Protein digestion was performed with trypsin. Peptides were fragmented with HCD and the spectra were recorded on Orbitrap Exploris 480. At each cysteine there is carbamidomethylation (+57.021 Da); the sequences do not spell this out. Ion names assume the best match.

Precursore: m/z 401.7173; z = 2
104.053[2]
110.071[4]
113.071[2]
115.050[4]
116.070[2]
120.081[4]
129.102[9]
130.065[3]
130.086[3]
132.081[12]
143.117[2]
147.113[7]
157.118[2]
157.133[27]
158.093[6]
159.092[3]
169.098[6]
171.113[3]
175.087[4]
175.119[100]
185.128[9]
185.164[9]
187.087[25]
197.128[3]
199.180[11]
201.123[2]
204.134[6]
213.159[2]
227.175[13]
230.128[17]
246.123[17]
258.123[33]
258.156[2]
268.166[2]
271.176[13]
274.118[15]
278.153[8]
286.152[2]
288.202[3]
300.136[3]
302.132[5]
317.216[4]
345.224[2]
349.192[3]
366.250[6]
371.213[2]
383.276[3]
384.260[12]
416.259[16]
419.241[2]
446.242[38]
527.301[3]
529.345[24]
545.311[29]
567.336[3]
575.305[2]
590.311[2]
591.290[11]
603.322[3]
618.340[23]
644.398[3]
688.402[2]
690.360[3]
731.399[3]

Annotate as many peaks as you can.
147.113 y1; 278.153 y2; 349.192 y3; 446.242 y4; 545.311 y5; 258.123 b2; 129.102 y1-18; 130.086 y1-17; 230.128 a2; 268.166 int. VPA; 300.136 int. PAM; 104.053 immonium M; 159.092 immonium W

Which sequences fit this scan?
AWVPAMK
Confidence: 0.99